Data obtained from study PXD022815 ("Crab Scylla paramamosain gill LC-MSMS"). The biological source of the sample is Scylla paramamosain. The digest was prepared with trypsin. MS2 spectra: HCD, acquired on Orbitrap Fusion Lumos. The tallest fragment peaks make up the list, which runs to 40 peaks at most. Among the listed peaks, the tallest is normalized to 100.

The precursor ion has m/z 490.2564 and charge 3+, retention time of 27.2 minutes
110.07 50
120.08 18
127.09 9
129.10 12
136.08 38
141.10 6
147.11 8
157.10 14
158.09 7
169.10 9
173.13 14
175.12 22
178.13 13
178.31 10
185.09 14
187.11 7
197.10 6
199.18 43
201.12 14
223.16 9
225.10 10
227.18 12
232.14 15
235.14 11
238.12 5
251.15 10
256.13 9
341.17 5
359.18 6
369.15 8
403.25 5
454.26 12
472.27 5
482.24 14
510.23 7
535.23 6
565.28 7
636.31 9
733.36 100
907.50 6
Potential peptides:
1. ILLGDSHPAFGEGR, probability 0.90
PTMs: none
Precursor error: +0.2 ppm
Source protein: Aspartate aminotransferase (O3P69_008632, A0AAW0SMC7)
Residues: 86-99
Species: Scylla paramamosain
Observed mass: 1467.747 Da
Marked peaks:
* 110.07 = H immonium
* 120.08 = F immonium
* 141.10 = int(PA-CO)
* 158.09 = y1-NH3
* 169.10 = int(PA)
* 175.12 = y1
* 197.10 = int(SH-CO)
* 199.18 = a2
* 225.10 = int(SH)
* 227.18 = b2
* 232.14 = y2
* 565.28 = y5
* 636.31 = y6
* 733.36 = y7